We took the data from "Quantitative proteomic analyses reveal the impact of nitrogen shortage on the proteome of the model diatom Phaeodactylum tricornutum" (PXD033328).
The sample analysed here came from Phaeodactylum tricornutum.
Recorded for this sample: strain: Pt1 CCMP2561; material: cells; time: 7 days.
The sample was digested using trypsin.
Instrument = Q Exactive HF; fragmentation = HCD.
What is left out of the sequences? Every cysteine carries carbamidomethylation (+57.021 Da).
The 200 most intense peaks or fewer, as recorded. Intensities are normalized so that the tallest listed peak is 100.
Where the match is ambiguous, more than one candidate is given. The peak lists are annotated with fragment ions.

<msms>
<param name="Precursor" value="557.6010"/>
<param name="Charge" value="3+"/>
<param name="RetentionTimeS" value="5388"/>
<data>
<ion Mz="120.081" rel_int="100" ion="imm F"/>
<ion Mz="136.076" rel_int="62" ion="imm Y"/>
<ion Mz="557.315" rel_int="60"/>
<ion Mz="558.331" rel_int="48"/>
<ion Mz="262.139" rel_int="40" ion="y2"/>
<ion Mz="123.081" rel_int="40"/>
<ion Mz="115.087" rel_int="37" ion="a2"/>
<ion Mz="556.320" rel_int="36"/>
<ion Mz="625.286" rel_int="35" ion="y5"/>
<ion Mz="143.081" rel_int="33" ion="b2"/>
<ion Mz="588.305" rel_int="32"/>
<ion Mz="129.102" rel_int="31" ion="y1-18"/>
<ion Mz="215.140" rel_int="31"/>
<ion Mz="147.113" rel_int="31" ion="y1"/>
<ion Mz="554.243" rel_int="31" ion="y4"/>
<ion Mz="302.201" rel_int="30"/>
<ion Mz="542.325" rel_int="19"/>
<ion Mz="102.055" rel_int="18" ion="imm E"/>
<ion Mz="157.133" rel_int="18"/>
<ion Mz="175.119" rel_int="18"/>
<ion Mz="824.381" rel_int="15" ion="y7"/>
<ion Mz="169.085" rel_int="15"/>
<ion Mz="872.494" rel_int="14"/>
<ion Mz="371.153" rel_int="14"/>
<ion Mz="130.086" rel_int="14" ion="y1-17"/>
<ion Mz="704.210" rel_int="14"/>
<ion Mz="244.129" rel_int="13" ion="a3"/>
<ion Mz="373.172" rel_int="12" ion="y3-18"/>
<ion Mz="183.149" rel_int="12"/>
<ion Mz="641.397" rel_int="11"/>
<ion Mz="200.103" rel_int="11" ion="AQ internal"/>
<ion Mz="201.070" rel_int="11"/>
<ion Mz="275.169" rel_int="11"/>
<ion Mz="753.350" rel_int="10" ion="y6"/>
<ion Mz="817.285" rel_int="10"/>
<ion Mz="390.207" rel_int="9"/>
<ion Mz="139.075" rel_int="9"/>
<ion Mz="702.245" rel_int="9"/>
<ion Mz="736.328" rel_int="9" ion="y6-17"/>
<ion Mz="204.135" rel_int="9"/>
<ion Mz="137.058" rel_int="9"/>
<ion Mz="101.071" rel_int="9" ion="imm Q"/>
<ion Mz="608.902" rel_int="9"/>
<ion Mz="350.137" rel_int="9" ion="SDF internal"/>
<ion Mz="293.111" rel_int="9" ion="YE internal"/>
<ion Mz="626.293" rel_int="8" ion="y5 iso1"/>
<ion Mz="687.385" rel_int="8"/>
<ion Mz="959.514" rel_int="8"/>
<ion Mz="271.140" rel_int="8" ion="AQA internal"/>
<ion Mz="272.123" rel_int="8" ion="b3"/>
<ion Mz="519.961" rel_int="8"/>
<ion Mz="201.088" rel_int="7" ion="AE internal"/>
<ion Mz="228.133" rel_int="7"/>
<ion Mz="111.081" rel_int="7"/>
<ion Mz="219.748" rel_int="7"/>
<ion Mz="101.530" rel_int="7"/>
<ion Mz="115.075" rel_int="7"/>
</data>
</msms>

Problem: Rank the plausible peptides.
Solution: AAELSDFLAQAYEDK (0.99)

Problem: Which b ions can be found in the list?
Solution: b2 and b3.